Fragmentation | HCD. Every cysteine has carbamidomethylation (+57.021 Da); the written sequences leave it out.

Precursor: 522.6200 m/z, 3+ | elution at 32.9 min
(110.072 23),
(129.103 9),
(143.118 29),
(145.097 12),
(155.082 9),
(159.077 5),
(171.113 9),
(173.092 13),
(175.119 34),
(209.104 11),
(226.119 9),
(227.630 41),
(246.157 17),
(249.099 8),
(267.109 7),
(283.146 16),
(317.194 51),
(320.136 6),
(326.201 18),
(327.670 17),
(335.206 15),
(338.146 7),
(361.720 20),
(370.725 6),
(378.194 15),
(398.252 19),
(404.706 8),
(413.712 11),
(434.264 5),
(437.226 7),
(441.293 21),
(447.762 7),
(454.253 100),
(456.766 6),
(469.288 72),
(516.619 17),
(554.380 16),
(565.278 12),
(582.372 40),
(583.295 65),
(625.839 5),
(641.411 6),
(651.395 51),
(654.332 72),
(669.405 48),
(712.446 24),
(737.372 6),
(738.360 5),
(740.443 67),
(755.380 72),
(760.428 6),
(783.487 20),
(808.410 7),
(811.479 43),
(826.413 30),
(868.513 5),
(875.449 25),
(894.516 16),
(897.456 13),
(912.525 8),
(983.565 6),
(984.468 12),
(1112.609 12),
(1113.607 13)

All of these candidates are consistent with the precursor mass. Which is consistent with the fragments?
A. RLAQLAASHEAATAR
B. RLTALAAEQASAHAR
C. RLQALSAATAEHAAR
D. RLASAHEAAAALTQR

Answer: C
Compare the matched b and y ions: 8 for A, 5 for B, 25 for C and 1 for D.

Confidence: 0.99
Explained peaks:
175.12: y1
246.16: y2
317.19: y3
454.25: y4
227.63: y4^2
583.30: y5
654.33: y6
327.67: y6^2
755.38: y7
378.19: y7^2
826.41: y8
413.71: y8^2
897.46: y9
398.25: b3
469.29: b4
582.37: b5
669.41: b6
335.21: b6^2
740.44: b7
370.73: b7^2
811.48: b8
912.53: b9
456.77: b9^2
983.57: b10
1112.61: b11
437.23: y4-NH3
283.15: y5-H2O^2
737.37: y7-H2O
738.36: y7-NH3
808.41: y8-H2O
404.71: y8-H2O^2
651.40: b6-H2O
326.20: b6-H2O^2
361.72: b7-H2O^2
894.52: b9-H2O
447.76: b9-H2O^2
441.29: a4
554.38: a5
641.41: a6
712.45: a7
783.49: a8
516.62: prec-H2O^3
145.10: int(AT-CO)
155.08: int(AT-H2O)
159.08: int(SA)
173.09: int(AT)
209.10: int(HA)
249.10: int(EH-H2O)
267.11: int(EH)
320.14: int(AEH-H2O)
338.15: int(AEH)
110.07: imm H
1113.61: b11 iso1